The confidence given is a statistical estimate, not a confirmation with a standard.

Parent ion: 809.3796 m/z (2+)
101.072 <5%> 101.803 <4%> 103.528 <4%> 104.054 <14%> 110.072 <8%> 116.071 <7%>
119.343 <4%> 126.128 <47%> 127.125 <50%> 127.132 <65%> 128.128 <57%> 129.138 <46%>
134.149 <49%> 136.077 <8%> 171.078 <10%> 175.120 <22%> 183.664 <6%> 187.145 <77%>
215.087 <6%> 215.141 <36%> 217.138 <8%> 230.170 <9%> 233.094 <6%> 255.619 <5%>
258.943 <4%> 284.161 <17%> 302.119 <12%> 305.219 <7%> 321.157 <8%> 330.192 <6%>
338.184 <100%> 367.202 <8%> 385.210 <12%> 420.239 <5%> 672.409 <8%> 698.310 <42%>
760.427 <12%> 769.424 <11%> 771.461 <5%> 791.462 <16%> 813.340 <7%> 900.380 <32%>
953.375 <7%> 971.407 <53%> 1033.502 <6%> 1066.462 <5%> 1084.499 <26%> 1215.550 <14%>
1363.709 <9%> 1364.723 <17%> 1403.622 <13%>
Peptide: TLSTMIASDTSGDYR
Certainty: 99%
Elemental formula: C66H108N18O27S | Precursor mass error: +5.8 ppm | Backbone bonds with an ion: 9 of 14 | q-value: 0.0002 | Protein match: Annexin A7 (Anxa7, Q07076) | Location: 440-454 | Organism: Mus musculus | Precursor neutral mass: 1616.745 Da | Residues the ladder does not order: T1-L2, S3-T4, T10-D13
Annotation: 104.054 Imm-M; 136.077 Imm-Y; 175.120 y1; 187.145 a2; 215.141 b2; 284.161 b3-H2O; 321.157 y2-NH3; 338.184 y2; 385.210 b4-H2O; 698.310 y6; 813.340 y7; 900.380 y8; 971.407 y9; 1084.499 y10; 1215.550 y11; 1403.622 y13

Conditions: organism=Mus musculus. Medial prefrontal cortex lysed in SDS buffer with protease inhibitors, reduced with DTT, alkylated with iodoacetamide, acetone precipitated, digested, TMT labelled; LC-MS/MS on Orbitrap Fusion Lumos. Sample details: material: medial prefrontal cortex. Proteolysis: trypsin. Instrument = Orbitrap Fusion Lumos.